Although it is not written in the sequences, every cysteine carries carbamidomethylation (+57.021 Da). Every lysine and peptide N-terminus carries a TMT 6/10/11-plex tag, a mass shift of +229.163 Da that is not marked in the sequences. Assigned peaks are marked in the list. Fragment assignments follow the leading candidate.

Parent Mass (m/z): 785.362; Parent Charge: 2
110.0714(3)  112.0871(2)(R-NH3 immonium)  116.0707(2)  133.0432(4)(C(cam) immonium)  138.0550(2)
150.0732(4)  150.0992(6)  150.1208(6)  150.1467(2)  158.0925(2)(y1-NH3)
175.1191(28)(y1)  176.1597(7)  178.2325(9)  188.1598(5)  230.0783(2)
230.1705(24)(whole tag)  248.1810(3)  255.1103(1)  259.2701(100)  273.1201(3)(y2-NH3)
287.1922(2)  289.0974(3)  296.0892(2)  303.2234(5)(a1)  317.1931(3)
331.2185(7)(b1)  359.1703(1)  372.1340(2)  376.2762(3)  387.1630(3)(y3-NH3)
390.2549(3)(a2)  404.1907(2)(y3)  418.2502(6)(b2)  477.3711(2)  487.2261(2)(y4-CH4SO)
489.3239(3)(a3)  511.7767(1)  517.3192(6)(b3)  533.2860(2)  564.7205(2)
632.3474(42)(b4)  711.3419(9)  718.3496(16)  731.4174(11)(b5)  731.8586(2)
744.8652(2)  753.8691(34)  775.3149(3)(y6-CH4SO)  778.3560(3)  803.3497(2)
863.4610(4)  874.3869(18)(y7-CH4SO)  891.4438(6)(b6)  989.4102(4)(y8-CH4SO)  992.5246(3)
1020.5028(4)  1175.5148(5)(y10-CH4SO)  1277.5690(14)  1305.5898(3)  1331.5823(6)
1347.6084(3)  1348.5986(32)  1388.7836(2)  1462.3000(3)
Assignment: TSVDVCQM(ox)NDR
Match probability: 99%
Runners-up: -
Modified residues: oxidation on M8 | Molecular formula: C58[13C]4H105N18[15N]O24S2 | Matched intensity: 38% | Cleavages seen: 8 of 10 | From protein: Putative lipid kinase BmrU (bmrU, P39074) | Protein positions: 121-131 | Order not fixed by the main ion series: Q7-M8, N9-D10

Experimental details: Origin (species): Bacillus subtilis PY79. Protein cleavage by trypsin. Acquisition was done on Orbitrap Fusion.